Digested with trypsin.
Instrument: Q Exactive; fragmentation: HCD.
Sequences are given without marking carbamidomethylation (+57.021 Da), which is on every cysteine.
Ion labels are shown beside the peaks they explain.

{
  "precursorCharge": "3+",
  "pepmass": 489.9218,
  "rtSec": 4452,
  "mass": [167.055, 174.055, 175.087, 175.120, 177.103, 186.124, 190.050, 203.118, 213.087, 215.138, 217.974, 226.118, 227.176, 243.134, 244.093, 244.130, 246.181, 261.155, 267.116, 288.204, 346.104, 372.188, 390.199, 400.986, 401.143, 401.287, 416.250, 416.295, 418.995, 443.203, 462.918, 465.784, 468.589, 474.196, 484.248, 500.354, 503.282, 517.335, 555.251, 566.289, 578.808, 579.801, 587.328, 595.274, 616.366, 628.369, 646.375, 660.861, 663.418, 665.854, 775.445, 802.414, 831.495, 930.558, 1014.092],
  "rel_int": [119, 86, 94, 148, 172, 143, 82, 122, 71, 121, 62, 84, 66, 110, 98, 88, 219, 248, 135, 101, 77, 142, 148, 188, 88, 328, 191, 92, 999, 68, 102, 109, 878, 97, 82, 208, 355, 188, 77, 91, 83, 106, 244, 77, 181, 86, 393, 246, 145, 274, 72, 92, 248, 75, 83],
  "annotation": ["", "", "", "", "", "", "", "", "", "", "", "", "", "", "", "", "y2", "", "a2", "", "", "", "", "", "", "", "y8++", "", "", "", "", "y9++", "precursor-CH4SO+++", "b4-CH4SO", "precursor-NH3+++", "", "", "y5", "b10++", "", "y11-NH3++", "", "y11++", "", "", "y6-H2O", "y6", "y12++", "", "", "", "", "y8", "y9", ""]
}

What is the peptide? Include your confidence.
{"M[Oxidation]FNEVGKETGLVK": "confident"}

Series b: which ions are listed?
b10.

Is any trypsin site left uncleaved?
1, located after K7.

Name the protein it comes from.
Succinyl-CoA ligase alpha subunit (sucD1, O67729), residues 308 to 320.

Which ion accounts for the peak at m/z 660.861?
The ion y12++ gives the peak at m/z 660.861; it corresponds to the last 12 residues (FNEVGKETGLVK), charge 2+.